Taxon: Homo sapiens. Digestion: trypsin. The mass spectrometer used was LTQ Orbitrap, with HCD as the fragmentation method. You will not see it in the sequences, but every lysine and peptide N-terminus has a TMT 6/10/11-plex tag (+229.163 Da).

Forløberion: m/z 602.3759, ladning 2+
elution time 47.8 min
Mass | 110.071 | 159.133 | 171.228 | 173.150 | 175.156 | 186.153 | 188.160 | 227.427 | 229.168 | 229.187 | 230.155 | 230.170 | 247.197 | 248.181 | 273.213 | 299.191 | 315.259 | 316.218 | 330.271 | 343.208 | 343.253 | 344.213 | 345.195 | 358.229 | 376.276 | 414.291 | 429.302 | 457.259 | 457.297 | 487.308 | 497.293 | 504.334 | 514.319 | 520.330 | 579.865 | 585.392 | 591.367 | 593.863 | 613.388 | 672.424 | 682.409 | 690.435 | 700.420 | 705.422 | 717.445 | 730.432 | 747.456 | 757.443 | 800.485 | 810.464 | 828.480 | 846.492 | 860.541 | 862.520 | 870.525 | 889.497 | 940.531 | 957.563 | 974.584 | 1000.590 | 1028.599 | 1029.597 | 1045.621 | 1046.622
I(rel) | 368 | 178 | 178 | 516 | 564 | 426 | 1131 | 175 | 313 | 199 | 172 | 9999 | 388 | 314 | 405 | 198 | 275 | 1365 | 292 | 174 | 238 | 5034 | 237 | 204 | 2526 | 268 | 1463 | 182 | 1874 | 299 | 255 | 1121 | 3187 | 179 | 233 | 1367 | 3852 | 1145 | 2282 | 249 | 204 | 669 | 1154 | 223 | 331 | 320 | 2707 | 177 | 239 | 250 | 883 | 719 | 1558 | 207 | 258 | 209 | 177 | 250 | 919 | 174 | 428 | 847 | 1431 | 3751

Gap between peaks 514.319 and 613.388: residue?
A residue mass of 99.068, that of valine (V), matches the observed gap of 99.069.

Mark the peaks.
230.170,tag ion
344.213,b1
591.367,y3
514.319,b3
747.456,y5
376.276,y1
613.388,b4
457.297,b2
860.541,y6
429.302,a2
585.392,a4
316.218,a1
700.420,b5
593.863,precursor-17(2+)
504.334,y2
828.480,b6
690.435,y4
730.432,y5-17
487.308,y2-17
497.293,b3-17
810.464,b6-18
672.424,y4-18
800.485,a6
682.409,b5-18

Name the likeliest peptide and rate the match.
NLGVSQK (confidence 0.99)

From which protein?
Oxysterol-binding protein-related protein 3 (OSBPL3, Q9H4L5), residues 7 to 13.

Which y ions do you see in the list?
y1, y2, y3, y4, y5 and y6.

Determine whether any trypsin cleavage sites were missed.
None present.